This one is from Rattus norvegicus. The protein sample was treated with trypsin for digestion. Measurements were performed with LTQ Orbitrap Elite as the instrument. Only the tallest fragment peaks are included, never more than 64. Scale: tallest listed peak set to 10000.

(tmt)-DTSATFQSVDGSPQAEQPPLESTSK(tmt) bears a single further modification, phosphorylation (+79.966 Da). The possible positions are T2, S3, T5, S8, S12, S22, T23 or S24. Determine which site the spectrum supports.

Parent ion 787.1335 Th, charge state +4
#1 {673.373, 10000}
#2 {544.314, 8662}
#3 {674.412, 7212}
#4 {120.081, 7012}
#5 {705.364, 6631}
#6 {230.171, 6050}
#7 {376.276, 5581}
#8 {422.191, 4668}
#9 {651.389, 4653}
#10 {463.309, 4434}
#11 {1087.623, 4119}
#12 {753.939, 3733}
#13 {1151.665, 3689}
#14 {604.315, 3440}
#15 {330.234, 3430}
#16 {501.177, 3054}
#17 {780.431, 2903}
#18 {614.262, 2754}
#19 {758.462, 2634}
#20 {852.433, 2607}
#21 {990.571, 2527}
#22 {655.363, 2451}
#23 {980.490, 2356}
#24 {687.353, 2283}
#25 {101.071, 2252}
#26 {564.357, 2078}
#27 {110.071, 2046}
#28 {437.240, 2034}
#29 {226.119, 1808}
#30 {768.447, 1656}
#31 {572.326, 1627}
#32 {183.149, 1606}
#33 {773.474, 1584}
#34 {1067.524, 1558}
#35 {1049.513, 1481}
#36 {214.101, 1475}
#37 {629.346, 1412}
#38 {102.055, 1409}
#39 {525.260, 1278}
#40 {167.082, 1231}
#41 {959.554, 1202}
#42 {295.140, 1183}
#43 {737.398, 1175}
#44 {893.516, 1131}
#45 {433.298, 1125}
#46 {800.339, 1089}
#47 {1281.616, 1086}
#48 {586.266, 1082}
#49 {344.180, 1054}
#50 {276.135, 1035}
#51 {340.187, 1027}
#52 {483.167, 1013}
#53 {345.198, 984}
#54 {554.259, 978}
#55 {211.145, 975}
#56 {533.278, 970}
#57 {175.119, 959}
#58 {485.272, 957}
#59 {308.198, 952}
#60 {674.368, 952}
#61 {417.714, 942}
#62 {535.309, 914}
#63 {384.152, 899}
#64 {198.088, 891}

Modification at S12 explains b8 at 1067.524 and b10 at 1281.616; modification at S8 does not. The evidence from b5 at 705.364, b6 at 852.433 and b7 at 980.490 fits S12 and not T5. Checked against b4 at 604.315, b5 at 705.364 and b6 at 852.433: S12 fits, no fit for S3. The peptide is (tmt)-DTSATFQSVDGS(ph)PQAEQPPLESTSK(tmt); the site is S12.

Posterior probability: 98%
Matched peaks: 101.071 is Q immonium | 102.055 is E immonium | 120.081 is F immonium | 183.149 is internal-PL-CO | 211.145 is internal-PL | 226.119 is internal-PQ | 230.171 is intact tag | 276.135 is internal-FQ | 308.198 is internal-PPL | 340.187 is internal-PLE | 345.198 is b1 | 376.276 is y1 | 437.240 is internal-PPLE | 463.309 is y2 | 533.278 is b3 | 535.309 is y8-H2O++ | 544.314 is y8++ | 554.259 is internal-PQAEQ | 564.357 is y3 | 604.315 is b4 | 651.389 is y4 | 687.353 is b5-H2O | 705.364 is b5 | 780.431 is y5 | 852.433 is b6 | 893.516 is y6 | 980.490 is b7 | 990.571 is y7 | 1049.513 is b8-H2O | 1067.524 is b8 | 1087.623 is y8 | 1281.616 is b10